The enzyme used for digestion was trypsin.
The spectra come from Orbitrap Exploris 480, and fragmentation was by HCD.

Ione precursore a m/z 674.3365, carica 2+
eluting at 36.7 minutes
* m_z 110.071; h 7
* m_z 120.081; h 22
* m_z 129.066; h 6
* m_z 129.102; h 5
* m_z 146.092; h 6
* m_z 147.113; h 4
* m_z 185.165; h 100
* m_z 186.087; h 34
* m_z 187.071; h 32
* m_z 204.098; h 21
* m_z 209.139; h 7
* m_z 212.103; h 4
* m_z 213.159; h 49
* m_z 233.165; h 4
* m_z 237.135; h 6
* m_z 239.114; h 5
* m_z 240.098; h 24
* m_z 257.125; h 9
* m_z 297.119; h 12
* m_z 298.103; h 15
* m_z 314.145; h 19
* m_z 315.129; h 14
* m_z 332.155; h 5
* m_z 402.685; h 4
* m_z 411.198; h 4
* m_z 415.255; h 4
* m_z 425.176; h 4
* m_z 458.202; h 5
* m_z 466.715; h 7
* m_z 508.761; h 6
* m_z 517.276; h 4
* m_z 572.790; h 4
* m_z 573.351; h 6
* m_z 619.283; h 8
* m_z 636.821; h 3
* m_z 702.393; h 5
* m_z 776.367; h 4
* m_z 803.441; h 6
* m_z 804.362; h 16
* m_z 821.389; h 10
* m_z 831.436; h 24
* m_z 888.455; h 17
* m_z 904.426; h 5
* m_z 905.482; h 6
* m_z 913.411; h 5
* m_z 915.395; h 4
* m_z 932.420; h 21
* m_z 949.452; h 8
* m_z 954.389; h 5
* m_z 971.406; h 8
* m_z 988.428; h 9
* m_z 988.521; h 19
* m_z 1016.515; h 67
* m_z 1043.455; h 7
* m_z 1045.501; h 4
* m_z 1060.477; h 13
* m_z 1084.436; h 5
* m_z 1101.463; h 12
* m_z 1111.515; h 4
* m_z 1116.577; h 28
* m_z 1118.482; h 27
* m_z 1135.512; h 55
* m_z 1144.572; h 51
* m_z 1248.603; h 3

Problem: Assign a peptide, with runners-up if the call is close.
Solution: VLFGREEGQQQG - secure

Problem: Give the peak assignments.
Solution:
120.081	imm(F)
185.165	a2
186.087	y2-H2O
187.071	y2-NH3
204.098	y2
213.159	b2
257.125	internal QQ
314.145	y3-H2O
315.129	y3-NH3
332.155	y3
508.761	b9(2+)
572.790	b10(2+)
573.351	b5
636.821	b11(2+)
702.393	b6
803.441	a7
831.436	b7
888.455	b8
913.411	y8-H2O
988.521	a9
1016.515	b9
1116.577	a10
1118.482	y10-NH3
1135.512	y10
1144.572	b10
1248.603	y11

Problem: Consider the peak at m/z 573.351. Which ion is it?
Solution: The peak at m/z 573.351 belongs to b5, i.e. the first 5 residues (VLFGR), charge 1+.

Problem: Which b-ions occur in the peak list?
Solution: b2, b5, b6, b7, b8, b9, b10 and b11.

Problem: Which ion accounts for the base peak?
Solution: The m/z 185.165 peak is a2, meaning the first 2 residues (VL), charge 1+, minus CO.

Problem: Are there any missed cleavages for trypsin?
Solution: Yes: after R5 (1 in all).